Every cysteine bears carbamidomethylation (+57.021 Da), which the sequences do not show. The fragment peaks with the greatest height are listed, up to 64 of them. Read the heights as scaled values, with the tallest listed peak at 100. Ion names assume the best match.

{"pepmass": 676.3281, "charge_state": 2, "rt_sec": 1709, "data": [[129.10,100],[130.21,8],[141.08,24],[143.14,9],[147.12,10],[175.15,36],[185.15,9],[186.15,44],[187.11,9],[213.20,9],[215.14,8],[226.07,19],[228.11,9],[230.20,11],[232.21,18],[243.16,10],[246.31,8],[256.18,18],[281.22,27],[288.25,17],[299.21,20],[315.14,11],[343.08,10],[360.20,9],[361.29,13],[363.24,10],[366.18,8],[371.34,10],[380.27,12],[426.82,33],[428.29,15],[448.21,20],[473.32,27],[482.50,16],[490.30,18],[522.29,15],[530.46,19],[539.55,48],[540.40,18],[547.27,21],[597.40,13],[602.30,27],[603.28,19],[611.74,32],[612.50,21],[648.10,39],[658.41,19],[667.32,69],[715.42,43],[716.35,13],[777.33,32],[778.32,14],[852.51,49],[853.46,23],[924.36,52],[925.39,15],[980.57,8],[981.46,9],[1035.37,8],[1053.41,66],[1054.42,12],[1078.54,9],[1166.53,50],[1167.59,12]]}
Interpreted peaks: y1 175.15, b2 186.15, y2-NH3 215.14, y2 232.21, b3-H2O 281.22, b3 299.21, y3 361.29, b4 428.29, y4 490.30, y5 547.27, y11++ or y6 648.10, parent-H2O++ 667.32, y7 777.33, y7 M+1 778.32, y8 924.36, y8 M+1 925.39, y9 1053.41, y9 M+1 1054.42, y10 1166.53, y10 M+1 1167.59
Best candidate: GKLEFETGEEGR [99%]
Theoretical neutral mass: 1350.6416 Da | Precursor error: +0.1 ppm | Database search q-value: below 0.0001 | Stretches of unproven order: G1-K2, E6-T7

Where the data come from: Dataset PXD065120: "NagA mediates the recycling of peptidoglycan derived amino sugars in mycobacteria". Species sampled: Mycolicibacterium smegmatis. The sample: material: whole cells; medium: Middlebrook 7H9; time: mid-exponential phase (OD600 0.8); genotype: nagA deletion mutant. Enzymatic digestion was performed using trypsin. The instrument in this experiment was Orbitrap Fusion. The fragment scans are low resolution (about ±0.5 m/z).